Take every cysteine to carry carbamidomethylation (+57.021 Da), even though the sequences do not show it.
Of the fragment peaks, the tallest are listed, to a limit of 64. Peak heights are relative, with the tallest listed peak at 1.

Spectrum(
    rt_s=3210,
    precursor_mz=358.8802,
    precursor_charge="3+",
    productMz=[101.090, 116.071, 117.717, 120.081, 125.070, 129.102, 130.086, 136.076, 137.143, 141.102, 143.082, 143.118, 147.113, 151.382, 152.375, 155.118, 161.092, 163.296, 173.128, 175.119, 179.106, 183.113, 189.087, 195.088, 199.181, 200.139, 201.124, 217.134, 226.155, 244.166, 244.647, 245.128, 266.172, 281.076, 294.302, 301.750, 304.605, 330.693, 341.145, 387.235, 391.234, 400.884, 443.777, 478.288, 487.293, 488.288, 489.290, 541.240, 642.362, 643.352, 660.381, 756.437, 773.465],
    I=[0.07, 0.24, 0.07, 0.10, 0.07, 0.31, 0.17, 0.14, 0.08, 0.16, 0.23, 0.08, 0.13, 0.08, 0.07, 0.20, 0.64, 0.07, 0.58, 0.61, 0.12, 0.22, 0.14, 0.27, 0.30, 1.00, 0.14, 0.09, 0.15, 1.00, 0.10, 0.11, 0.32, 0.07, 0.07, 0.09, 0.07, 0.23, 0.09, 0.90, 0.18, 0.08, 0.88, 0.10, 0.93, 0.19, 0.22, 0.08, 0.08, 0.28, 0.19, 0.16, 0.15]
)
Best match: TSLIESIRR (99%)
Mods: none
Elemental formula: C45H83N15O15
Calculated mass: 1073.6193 Da
Explained intensity: 50%
Measured neutral mass: 1073.619 Da
Order not fixed by the main ion series: S6-R8
Identified fragments:
| m/z | ion |
|---|---|
| 487.293 | y8++ |
| 387.235 | y6++ |
| 443.777 | y7++ |
| 161.092 | a2 |
| 175.119 | y1 |
| 173.128 | int(SL-CO) |
| 266.172 | y4++ |
| 643.352 | y5-NH3 |
| 330.693 | y5++ |
| 183.113 | int(SL-H2O) |
| 660.381 | y5 |
| 756.437 | y6-NH3 |
| 773.465 | y6 |
| 189.087 | b2 |
| 201.124 | int(SL) |
| 478.288 | y8-H2O++ |
| 642.362 | y5-H2O |

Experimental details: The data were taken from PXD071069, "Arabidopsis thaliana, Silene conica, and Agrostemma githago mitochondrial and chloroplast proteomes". Sample details: organism: Arabidopsis thaliana; strain: Col-0; material: purified chloroplasts from rosette leaves; time: about 9 weeks after sowing; medium: potting mix, short day (10 h light); extract: PreOmics iST lysis, S-trap tryptic digest. The sample was digested using trypsin. The spectra come from Q Exactive HF, and fragmentation was by HCD.